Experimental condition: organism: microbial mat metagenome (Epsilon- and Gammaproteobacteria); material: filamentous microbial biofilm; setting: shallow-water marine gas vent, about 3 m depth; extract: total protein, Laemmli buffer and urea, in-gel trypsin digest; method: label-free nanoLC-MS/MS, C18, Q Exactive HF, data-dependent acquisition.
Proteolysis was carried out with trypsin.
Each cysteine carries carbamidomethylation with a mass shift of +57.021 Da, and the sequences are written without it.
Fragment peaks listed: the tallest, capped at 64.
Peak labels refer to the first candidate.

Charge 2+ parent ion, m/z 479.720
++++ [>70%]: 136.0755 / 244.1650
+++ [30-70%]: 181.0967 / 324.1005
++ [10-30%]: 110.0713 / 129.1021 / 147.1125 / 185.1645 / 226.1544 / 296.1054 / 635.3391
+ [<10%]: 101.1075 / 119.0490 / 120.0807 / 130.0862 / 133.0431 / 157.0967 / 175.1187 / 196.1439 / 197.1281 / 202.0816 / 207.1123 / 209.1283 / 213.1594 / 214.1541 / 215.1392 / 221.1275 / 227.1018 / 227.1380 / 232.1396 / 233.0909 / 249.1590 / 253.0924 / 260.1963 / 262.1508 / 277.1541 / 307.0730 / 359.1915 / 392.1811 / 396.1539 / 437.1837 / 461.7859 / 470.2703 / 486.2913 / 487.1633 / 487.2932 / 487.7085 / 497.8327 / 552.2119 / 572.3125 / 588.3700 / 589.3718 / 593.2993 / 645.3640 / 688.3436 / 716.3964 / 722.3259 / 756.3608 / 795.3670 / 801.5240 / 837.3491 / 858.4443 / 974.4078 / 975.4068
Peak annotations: y1 147.1125, y2 244.1650, y3 359.1915, y5 635.3391, y6 795.3670, b2 324.1005, b3 487.1633, y1-H2O 129.1021, y1-NH3 130.0862, y2-H2O 226.1544, y2-NH3 227.1380, a2 296.1054, YI-CO internal 249.1590, YI internal 277.1541, YID internal 392.1811, CYI internal 437.1837, CYID internal 552.2119, immonium K 101.1075, immonium C(cam) 133.0431, immonium Y 136.0755
Best candidate: YCYIDPK (confidence 99%)
Modifications: only the fixed ones | Explained intensity: 62% | Bonds covered: 6 of 6